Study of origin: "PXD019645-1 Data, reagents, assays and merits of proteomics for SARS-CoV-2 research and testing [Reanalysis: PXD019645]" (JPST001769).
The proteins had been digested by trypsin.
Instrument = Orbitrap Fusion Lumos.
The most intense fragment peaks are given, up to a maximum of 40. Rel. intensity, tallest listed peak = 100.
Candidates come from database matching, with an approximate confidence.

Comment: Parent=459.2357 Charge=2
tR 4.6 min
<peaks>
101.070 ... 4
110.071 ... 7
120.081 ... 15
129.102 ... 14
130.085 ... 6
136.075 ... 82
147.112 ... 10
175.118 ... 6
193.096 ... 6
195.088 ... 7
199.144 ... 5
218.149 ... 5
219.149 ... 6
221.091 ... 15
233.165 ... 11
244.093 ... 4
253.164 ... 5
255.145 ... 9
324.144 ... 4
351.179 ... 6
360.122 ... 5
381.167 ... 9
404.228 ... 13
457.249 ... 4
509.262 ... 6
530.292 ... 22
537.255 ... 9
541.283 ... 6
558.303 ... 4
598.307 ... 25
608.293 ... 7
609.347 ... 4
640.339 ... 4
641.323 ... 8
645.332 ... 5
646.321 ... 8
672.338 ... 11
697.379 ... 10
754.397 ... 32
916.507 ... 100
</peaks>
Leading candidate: YGVGHWAK (99%)
Elemental formula: C44H60N12O10 | Theoretical neutral mass: 916.4555 Da | Error: +1.4 ppm | Intensity explained: 49% | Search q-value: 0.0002 | Precursor neutral mass: 916.457 Da
Fragment ions:
m/z 147.11: y(1)
m/z 218.15: y(2)
m/z 404.23: y(3)
m/z 541.28: y(4)
m/z 598.31: y(5)
m/z 697.38: y(6)
m/z 754.40: y(7)
m/z 221.09: b(2)
m/z 129.10: y(1)-H2O
m/z 130.09: y(1)-NH3
m/z 193.10: a(2)
m/z 195.09: internal GH
m/z 324.14: internal HW
m/z 351.18: internal GVGH
m/z 381.17: internal GHW
m/z 110.07: immonium H
m/z 136.08: immonium Y